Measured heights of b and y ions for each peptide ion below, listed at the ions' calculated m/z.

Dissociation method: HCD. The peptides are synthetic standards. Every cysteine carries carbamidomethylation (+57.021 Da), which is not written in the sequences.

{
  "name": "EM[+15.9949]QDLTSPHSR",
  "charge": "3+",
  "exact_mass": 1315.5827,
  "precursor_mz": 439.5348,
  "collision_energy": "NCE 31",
  "masses": [175.119, 200.109, 248.635, 262.151, 277.085, 292.151, 342.675, 399.210, 496.263, 520.171, 520.760, 583.295, 594.277, 633.255, 684.342, 797.426, 912.453],
  "heights": [31, 19, 62, 18, 41, 35, 25, 39, 100, 4, 58, 73, 18, 1, 51, 13, 6],
  "annotation": ["y1", "y3(2+)", "y4(2+)", "y2", "b2", "y5(2+)", "y6(2+)", "y3", "y4", "b4", "y9(2+)", "y5", "y10(2+)", "b5", "y6", "y7", "y8"]
}

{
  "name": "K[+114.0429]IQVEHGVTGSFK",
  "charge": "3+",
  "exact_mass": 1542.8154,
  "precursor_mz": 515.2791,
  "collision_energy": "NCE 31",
  "masses": [147.113, 294.181, 356.229, 381.213, 416.719, 425.233, 438.235, 453.743, 481.241, 484.288, 503.277, 530.775, 539.282, 553.801, 582.312, 583.356, 594.804, 625.828, 638.351, 651.346, 695.372, 699.362, 712.399, 832.431, 961.474, 1060.542, 1188.601, 1301.685],
  "heights": [26, 11, 10, 3, 44, 15, 10, 11, 15, 9, 7, 40, 32, 3, 3, 5, 100, 7, 12, 55, 73, 2, 11, 21, 13, 8, 2, 2],
  "annotation": ["y1", "y2", "b2", "y3", "y8(2+)", "b6(2+)", "y4", "b7(2+)", "y9(2+)", "b3", "b8(2+)", "y10(2+)", "y5", "b9(2+)", "b10(2+)", "b4", "y11(2+)", "b11(2+)", "y6", "y12(2+)", "y7", "b12(2+)", "b5", "y8", "y9", "y10", "y11", "y12"]
}

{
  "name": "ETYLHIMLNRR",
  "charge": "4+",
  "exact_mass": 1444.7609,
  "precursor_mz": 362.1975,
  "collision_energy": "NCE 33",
  "masses": [175.119, 279.677, 313.848, 345.197, 351.543, 401.739, 405.897, 445.263, 470.269, 526.811, 558.347, 608.343, 689.388, 802.472],
  "heights": [41, 7, 96, 33, 14, 97, 5, 3, 100, 44, 4, 6, 11, 7],
  "annotation": ["y1", "y4(2+)", "y7(3+)", "y5(2+)", "y8(3+)", "y6(2+)", "y9(3+)", "y3", "y7(2+)", "y8(2+)", "y4", "y9(2+)", "y5", "y6"]
}

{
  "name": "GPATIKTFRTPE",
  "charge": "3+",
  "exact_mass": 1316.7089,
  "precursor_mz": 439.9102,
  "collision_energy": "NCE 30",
  "masses": [155.081, 226.119, 245.113, 327.166, 375.693, 439.740, 440.250, 486.785, 496.282, 502.262, 537.309, 546.806, 582.325, 630.851, 649.330, 750.378, 878.473, 991.557],
  "heights": [40, 11, 18, 4, 3, 42, 41, 3, 13, 12, 7, 30, 100, 9, 29, 67, 27, 7],
  "annotation": ["b2", "b3", "y2", "b4", "y6(2+)", "y7(2+)", "b5", "b9(2+)", "y8(2+)", "y4", "b10(2+)", "y9(2+)", "y10(2+)", "y11(2+)", "y5", "y6", "y7", "y8"]
}

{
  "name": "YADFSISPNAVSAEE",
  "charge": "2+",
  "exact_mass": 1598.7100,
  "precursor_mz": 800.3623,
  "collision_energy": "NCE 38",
  "masses": [148.060, 235.108, 277.103, 348.140, 350.135, 435.172, 497.203, 534.241, 584.235, 697.319, 784.351, 903.405, 995.447, 1066.484],
  "heights": [59, 66, 27, 8, 100, 6, 6, 8, 14, 6, 8, 3, 5, 3],
  "annotation": ["y1", "b2", "y2", "y3", "b3", "y4", "b4", "y5", "b5", "b6", "b7", "y9", "b9", "b10"]
}

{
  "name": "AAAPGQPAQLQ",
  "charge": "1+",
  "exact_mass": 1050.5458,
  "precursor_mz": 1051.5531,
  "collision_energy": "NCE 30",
  "masses": [147.076, 260.160, 368.193, 388.219, 496.251, 556.309, 792.400, 838.442, 905.484, 909.479],
  "heights": [3, 5, 4, 6, 17, 100, 5, 51, 7, 10],
  "annotation": ["y1", "y2", "b5", "y3", "b6", "y5", "b9", "y8", "b10", "y9"]
}

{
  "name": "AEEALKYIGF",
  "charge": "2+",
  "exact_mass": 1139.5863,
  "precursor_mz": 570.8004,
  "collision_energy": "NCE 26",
  "masses": [166.086, 201.087, 223.108, 330.130, 336.192, 370.721, 401.167, 403.208, 470.761, 488.261, 499.255, 514.251, 535.282, 627.350, 642.346, 740.434, 805.409, 811.471, 918.493, 940.514, 975.515],
  "heights": [50, 100, 91, 32, 7, 1, 25, 1, 4, 2, 8, 17, 3, 42, 6, 41, 28, 43, 51, 65, 21],
  "annotation": ["y1", "b2", "y2", "b3", "y3", "y6(2+)", "b4", "b7(2+)", "y8(2+)", "b9(2+)", "y4", "b5", "y9(2+)", "y5", "b6", "y6", "b7", "y7", "b8", "y8", "b9"]
}

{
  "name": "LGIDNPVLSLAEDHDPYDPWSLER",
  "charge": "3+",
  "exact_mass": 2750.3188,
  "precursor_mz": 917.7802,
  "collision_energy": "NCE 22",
  "masses": [171.113, 175.119, 284.197, 399.224, 513.267, 707.823, 709.388, 787.410, 795.394, 822.472, 865.376, 965.434, 982.965, 1021.976, 1071.510, 1120.037, 1162.553, 1177.058, 1234.572, 1319.625],
  "heights": [5, 3, 10, 24, 27, 6, 5, 41, 21, 5, 16, 32, 27, 25, 13, 100, 17, 46, 48, 5],
  "annotation": ["b2", "y1", "b3", "b4", "b5", "y11(2+)", "b7", "y6", "b15(2+)", "b8", "y14(2+)", "y16(2+)", "b18(2+)", "y17(2+)", "y18(2+)", "y19(2+)", "y9", "y20(2+)", "y21(2+)", "y23(2+)"]
}

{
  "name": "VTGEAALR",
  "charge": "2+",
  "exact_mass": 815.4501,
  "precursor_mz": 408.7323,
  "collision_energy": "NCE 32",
  "masses": [175.119, 201.123, 288.203, 359.240, 430.277, 559.320, 616.341, 717.389],
  "heights": [36, 15, 5, 6, 35, 13, 100, 66],
  "annotation": ["y1", "b2", "y2", "y3", "y4", "y5", "y6", "y7"]
}

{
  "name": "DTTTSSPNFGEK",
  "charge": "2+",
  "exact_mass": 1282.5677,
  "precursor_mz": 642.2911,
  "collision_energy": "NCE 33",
  "masses": [147.113, 217.082, 276.155, 318.130, 333.177, 346.174, 480.245, 594.288, 691.341, 778.373, 865.405, 966.453, 1067.500],
  "heights": [7, 24, 3, 3, 22, 4, 22, 9, 100, 58, 94, 61, 28],
  "annotation": ["y1", "b2", "y2", "b3", "y3", "y6(2+)", "y4", "y5", "y6", "y7", "y8", "y9", "y10"]
}

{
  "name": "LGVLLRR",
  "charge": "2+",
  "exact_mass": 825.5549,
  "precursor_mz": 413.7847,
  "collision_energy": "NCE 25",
  "masses": [171.113, 175.119, 270.181, 279.198, 328.732, 331.220, 357.243, 383.265, 444.304, 557.388, 652.450, 656.457, 713.478],
  "heights": [25, 100, 37, 14, 28, 6, 50, 16, 23, 27, 87, 6, 28],
  "annotation": ["b2", "y1", "b3", "y4(2+)", "y5(2+)", "y2", "y6(2+)", "b4", "y3", "y4", "b6", "y5", "y6"]
}